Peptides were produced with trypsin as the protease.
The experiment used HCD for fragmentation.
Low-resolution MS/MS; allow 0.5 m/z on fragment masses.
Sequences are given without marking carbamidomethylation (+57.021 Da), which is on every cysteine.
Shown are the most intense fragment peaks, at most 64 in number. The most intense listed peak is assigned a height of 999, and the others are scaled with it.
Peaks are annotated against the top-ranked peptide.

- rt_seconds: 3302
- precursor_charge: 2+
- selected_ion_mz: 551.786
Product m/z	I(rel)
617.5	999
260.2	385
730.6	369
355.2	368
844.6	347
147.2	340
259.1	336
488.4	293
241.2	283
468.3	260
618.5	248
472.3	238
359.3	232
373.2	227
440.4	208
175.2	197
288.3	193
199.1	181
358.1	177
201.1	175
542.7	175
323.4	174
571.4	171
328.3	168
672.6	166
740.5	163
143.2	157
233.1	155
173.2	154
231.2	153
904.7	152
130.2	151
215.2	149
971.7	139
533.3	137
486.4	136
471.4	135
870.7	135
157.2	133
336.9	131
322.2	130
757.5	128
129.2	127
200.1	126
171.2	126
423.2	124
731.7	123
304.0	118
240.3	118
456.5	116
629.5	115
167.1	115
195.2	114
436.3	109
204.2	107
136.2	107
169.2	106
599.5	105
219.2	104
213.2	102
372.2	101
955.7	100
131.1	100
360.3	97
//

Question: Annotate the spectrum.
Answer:
y1 +K 147.2
y2 +I 260.2
y3 +V 359.3
y4 +E 488.4
y5 +E 617.5
y6 +I 730.6
y7 +N 844.6
b2 +EE 259.1
b3 +N 373.2
b4 +I 486.4
b2-H2O 241.2
b3-H2O 355.2
b4-H2O 468.3
a2 231.2
parent-H2O++ 542.7
y5 isotope 618.5
y6 isotope 731.7

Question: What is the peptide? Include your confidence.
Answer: EENIEEVIK
Confidence: firm
Not ruled out: none found

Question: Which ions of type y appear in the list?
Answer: y1, y2, y3, y4, y5, y6 and y7.

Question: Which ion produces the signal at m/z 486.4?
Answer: The peak at m/z 486.4 belongs to b4, i.e. the first 4 residues (EENI), charge 1+.

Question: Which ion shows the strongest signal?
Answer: The peak at m/z 617.5 is assigned to y5, which represents the last 5 residues (EEVIK), charge 1+.